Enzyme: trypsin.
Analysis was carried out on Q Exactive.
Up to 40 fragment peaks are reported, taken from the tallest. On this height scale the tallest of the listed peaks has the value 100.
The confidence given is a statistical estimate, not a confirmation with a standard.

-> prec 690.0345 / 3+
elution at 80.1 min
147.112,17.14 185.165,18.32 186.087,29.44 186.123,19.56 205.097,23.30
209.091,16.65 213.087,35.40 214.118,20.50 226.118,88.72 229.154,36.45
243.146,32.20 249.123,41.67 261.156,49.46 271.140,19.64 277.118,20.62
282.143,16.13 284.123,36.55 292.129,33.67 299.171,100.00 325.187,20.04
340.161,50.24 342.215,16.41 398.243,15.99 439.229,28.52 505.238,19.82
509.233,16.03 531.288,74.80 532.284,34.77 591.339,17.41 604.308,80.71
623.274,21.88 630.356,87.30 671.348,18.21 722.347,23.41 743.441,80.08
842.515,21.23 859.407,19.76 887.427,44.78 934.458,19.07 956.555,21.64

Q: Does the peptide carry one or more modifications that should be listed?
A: Negative.

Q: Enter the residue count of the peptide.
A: It has 19 residues.

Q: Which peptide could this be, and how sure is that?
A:
1. NKFDVPDAPQNVIVGNVNK (99%)

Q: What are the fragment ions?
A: 147.112 y1 | 261.156 y2 | 531.288 y5 | 630.356 y6 | 743.441 y7 | 842.515 y8 | 956.555 y9 | 591.339 y11++ | 243.146 b2 | 505.238 b4 | 604.308 b5 | 887.427 b8 | 342.215 y3-H2O | 226.118 b2-NH3 | 186.123 int. NV-CO | 213.087 int. PD | 214.118 int. NV | 271.140 int. VGN | 284.123 int. PDA | 340.161 int. PQN | 439.229 int. PQNV | 509.233 int. PDAPQ | 623.274 int. PDAPQN

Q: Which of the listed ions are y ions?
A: y1, y2, y5, y6, y7, y8, y9 and y11.

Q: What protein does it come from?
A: Titin isoform X1 (ttn.2, A0AC58GHF7), residues 11824 to 11842.